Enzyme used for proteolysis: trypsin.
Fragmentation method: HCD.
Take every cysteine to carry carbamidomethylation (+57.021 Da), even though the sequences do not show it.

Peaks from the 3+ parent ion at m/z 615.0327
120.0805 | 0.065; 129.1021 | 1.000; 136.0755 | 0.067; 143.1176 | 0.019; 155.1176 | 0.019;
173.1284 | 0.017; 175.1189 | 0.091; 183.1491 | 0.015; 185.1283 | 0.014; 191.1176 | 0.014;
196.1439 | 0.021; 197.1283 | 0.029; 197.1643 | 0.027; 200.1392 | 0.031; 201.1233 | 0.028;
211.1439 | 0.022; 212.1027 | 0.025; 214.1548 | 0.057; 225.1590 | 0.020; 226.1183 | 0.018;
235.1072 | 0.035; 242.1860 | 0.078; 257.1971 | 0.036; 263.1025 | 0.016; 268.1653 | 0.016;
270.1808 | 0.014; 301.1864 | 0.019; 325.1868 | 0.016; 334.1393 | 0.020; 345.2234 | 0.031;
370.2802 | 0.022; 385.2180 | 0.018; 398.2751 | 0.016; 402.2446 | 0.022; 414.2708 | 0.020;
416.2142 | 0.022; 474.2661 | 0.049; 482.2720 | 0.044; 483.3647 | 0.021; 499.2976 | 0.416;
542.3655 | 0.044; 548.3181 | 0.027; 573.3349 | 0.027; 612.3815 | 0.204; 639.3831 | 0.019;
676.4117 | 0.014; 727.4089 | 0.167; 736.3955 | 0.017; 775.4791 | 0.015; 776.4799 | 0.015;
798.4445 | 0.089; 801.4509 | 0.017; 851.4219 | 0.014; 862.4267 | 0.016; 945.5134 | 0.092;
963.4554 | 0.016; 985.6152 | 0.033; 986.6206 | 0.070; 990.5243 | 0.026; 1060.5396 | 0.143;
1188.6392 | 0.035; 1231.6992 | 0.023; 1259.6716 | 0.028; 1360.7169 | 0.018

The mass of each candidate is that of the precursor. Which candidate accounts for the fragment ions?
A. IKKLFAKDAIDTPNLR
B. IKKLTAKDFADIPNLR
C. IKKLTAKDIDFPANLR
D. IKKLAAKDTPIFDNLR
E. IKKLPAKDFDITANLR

Final answer: B, IKKLTAKDFADIPNLR. Match counts for b and y ions: 8 for A, 16 for B, 11 for C, 7 for D and 7 for E.

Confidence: near certain
Annotated peaks:
F immonium	120.0805
y1	175.1189
internal IP-CO	183.1491
internal AK	200.1392
internal IP	211.1439
internal PN	212.1027
b2-NH3	225.1590
internal DF-CO	235.1072
b2	242.1860
internal KK	257.1971
internal DF	263.1025
internal TAK	301.1864
internal IPN	325.1868
internal DFA	334.1393
b3	370.2802
y3-NH3	385.2180
y3	402.2446
internal KLTA	414.2708
internal TAKD	416.2142
y4-NH3	482.2720
b4	483.3647
y4	499.2976
y5	612.3815
y6	727.4089
y7	798.4445
y14++	801.4509
y8	945.5134
y9	1060.5396
y10	1188.6392
b11	1231.6992
y11	1259.6716
y12	1360.7169